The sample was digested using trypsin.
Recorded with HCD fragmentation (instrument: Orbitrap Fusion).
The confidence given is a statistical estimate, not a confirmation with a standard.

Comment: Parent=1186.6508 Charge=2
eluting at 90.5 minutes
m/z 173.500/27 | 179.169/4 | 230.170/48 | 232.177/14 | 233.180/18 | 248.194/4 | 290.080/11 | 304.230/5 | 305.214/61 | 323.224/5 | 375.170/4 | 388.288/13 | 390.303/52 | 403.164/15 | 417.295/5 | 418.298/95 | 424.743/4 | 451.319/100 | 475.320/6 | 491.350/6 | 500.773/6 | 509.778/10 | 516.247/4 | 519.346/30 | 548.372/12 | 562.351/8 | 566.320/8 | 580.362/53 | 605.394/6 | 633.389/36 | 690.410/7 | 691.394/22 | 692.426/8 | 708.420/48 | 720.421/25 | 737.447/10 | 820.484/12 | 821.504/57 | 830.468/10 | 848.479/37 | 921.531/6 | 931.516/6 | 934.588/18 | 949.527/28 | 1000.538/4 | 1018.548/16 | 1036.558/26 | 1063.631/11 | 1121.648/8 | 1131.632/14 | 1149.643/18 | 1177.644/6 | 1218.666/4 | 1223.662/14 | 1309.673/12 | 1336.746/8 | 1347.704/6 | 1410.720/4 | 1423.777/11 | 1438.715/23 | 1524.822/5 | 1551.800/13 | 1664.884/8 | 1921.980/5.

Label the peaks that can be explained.
451.319 = y1 +K[TMTpro], 580.362 = y2 +E, 708.420 = y3 +Q, 821.504 = y4 +L, 934.588 = y5 +I, 1063.631 = y6 +E, 1223.662 = y7 +C[Carbamidomethyl], 1336.746 = y8 +L, 1423.777 = y9 +S, 1524.822 = y10 +T, 418.298 = b1 +[TMTpro]-L, 519.346 = b2 +T, 633.389 = b3 +N, 720.421 = b4 +S, 848.479 = b5 +Q, 949.527 = b6 +T, 1036.558 = b7 +S, 1149.643 = b8 +L, 1309.673 = b9 +C[Carbamidomethyl], 1438.715 = b10 +E, 1551.800 = b11 +I, 1664.884 = b12 +L, 1921.980 = b14 +QE, 562.351 = y2-H2O, 690.410 = y3-H2O, 691.394 = y3-NH3, 830.468 = b5-H2O, 931.516 = b6-H2O, 1018.548 = b7-H2O, 1131.632 = b8-H2O, 390.303 = a1, 491.350 = a2, 605.394 = a3, 692.426 = a4, 820.484 = a5, 921.531 = a6, 1121.648 = a8, 1410.720 = a10, 1177.644 = precursor-H2O^2, 290.080 = int C[Carbamidomethyl]E, 403.164 = int LC[Carbamidomethyl]E, 516.247 = int LC[Carbamidomethyl]EI, 305.214 = tag ion

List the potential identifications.
* [TMTpro]-LTNSQTSLC[Carbamidomethyl]EILQEK[TMTpro], 99%

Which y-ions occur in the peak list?
y1, y2, y3, y4, y5, y6, y7, y8, y9 and y10.

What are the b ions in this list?
b1, b2, b3, b4, b5, b6, b7, b8, b9, b10, b11, b12 and b14.

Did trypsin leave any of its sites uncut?
Missed sites: 0.

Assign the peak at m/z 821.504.
Ion y4 is the peak at m/z 821.504: the last 4 residues (LQEK), charge 1+.